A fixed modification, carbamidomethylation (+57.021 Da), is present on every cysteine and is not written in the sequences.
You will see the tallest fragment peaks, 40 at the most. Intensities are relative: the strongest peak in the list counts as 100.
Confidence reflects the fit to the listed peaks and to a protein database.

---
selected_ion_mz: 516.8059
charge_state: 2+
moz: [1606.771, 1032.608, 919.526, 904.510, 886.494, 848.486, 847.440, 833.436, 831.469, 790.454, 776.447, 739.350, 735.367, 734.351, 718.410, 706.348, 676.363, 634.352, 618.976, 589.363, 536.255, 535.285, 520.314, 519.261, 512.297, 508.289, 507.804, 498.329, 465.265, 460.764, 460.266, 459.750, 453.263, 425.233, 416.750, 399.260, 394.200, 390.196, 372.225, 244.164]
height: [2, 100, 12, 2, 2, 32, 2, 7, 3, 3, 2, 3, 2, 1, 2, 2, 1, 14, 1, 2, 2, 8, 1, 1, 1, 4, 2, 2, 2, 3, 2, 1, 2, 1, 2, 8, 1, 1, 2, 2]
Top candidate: LAK(+86.04)VYQPK, very likely
PTMs: hydroxyisobutyrylation on K3; From protein: Protein FAM98A (Fam98a, Q3TJZ6); Residues: 246-253; Protein's organism: Mus musculus; Measured neutral mass: 1031.597 Da
Peaks accounted for:
y2 +PK 244.164
y3 +Q 372.225
y4 +Y 535.285
y5 +V 634.352
y6 +K(+86.04) 848.486
y7 +A 919.526
y7²⁺ 460.266
b3 +LAK(+86.04) 399.260
b4 +V 498.329
b7 +YQP 886.494
y6-NH3 831.469
prec-H2O²⁺ 507.804
prec-NH3²⁺ 508.289
prec 1032.608

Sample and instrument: The sample originates from Mus musculus. The sample: material: kidney. Digestion enzyme: trypsin. Data were collected on timsTOF Pro. The peak lists were processed by MaxQuant, which moves fragments of known charge to their 1+ m/z.